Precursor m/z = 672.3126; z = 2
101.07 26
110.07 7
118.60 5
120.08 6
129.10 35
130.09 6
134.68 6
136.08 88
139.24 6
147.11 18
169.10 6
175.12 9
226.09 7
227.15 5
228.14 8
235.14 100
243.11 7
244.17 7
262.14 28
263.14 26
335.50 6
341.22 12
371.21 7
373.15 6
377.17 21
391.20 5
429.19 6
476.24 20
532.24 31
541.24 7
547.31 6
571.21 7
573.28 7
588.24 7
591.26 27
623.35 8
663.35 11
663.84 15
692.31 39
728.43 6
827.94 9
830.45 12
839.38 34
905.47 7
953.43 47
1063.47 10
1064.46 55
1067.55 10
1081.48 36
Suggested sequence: YVQNFTDVDDK - 99%
PTMs: none
Formula: C59H86N14O22
Matched intensity: 77%
Cleavages seen: 9 of 10
Source protein: Cysteine--tRNA ligase (cysS, A0A8S0WEF5)
Taxon: Acididesulfobacillus acetoxydans
Ions assigned:
147.11: y1
262.14: y2
377.17: y3
476.24: y4
591.26: y5
692.31: y6
839.38: y7
953.43: y8
1081.48: y9
541.24: y9^2
263.14: b2
391.20: b3
129.10: y1-H2O
130.09: y1-NH3
1063.47: y9-H2O
532.24: y9-H2O^2
1064.46: b9-H2O
235.14: a2
228.14: internal VQ
243.11: internal QN
101.07: imm(Q)
120.08: imm(F)
136.08: imm(Y)

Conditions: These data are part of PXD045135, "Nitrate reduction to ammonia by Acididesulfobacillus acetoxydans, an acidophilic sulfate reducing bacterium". The sample was taken from Acididesulfobacillus acetoxydans. Protein digestion was performed with trypsin. MS/MS on Orbitrap Exploris 480, fragmentation by HCD.